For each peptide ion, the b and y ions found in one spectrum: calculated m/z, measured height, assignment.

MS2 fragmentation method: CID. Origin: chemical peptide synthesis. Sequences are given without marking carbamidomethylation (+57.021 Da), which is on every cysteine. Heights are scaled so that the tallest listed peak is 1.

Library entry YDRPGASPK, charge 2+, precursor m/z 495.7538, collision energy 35
peak 147.113 0.04 [y1]
peak 244.166 0.27 [y2]
peak 279.098 0.04 [b2]
peak 331.198 0.08 [y3]
peak 356.709 1.00 [y7++]
peak 374.175 0.16 [b7++]
peak 414.222 0.12 [y8++]
peak 422.701 0.16 [b8++]
peak 435.199 0.18 [b3]
peak 459.256 0.06 [y5]
peak 556.309 0.22 [y6]
peak 589.273 0.02 [b5]
peak 660.310 0.20 [b6]
peak 712.410 0.02 [y7]
peak 747.342 0.59 [b7]
peak 844.395 0.04 [b8]

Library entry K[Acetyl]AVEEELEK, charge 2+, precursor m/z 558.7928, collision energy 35
peak 242.150 0.26 [b2]
peak 276.155 0.03 [y2]
peak 341.218 0.35 [b3]
peak 389.239 0.06 [y3]
peak 470.261 0.07 [b4]
peak 518.282 0.09 [y4]
peak 599.304 0.03 [b5]
peak 647.325 0.18 [y5]
peak 728.346 0.03 [b6]
peak 776.367 0.59 [y6]
peak 841.430 0.05 [b7]
peak 875.436 1.00 [y7]
peak 946.473 0.14 [y8]
peak 970.473 0.06 [b8]

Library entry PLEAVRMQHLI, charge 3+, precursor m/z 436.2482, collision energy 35
peak 132.102 0.07 [y1]
peak 211.144 0.12 [b2]
peak 245.186 0.12 [y2]
peak 333.700 0.02 [b6++]
peak 340.187 0.04 [b3]
peak 382.245 0.03 [y3]
peak 399.221 0.33 [b7++]
peak 411.224 0.02 [b4]
peak 463.250 0.03 [b8++]
peak 484.279 0.13 [y8++]
peak 510.303 0.03 [y4]
peak 531.779 1.00 [b9++]
peak 548.800 0.69 [y9++]
peak 588.321 0.51 [b10++]
peak 605.342 0.55 [y10++]
peak 641.344 0.02 [y5]
peak 925.492 0.05 [b8]